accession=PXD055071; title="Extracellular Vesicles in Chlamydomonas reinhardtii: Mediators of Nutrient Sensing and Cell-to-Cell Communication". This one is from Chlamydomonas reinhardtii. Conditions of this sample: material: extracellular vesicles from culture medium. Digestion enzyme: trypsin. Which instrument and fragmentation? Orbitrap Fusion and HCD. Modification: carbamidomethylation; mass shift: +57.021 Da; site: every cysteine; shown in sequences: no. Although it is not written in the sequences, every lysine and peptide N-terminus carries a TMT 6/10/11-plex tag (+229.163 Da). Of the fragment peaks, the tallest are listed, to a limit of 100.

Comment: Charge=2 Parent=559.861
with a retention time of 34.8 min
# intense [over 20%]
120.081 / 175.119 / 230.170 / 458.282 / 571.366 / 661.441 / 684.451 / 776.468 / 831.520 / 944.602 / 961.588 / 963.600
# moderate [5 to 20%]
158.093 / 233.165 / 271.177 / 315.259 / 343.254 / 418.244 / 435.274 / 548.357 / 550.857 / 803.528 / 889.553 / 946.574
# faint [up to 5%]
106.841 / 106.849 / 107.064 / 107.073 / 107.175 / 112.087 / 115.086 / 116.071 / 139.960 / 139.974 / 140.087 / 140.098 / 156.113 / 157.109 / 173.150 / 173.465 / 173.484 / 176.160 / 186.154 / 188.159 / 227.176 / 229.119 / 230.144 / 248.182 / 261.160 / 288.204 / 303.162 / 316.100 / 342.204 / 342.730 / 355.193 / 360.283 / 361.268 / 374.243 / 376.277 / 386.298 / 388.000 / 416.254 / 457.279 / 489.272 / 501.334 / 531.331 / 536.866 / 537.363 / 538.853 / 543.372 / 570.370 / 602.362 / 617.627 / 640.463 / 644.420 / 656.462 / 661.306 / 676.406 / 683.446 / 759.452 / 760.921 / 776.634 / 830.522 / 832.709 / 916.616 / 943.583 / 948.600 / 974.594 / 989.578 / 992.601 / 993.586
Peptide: LDILFIR
Estimated confidence: 0.99
Could also be: none close
PTMs: only the fixed ones | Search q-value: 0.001 | Observed mass: 1117.707 Da | Order taken from the database: none
Marked peaks: 112.087 (immonium R-NH3), 120.081 (immonium F), 157.109 (y1-H2O), 158.093 (y1-NH3), 175.119 (y1), 227.176 (IL internal), 229.119 (DI internal), 230.170 (intact tag), 233.165 (LF-CO internal), 261.160 (LF internal), 271.177 (y2-NH3), 288.204 (y2), 315.259 (a1), 342.204 (DIL internal), 343.254 (b1), 374.243 (ILF internal), 418.244 (y3-NH3), 435.274 (y3), 458.282 (b2), 489.272 (DILF internal), 531.331 (y4-NH3), 543.372 (a3), 548.357 (y4), 550.857 (parent-H2O 2+), 571.366 (b3), 644.420 (y5-NH3), 661.441 (y5), 684.451 (b4), 776.468 (y6), 803.528 (a5), 831.520 (b5), 944.602 (b6)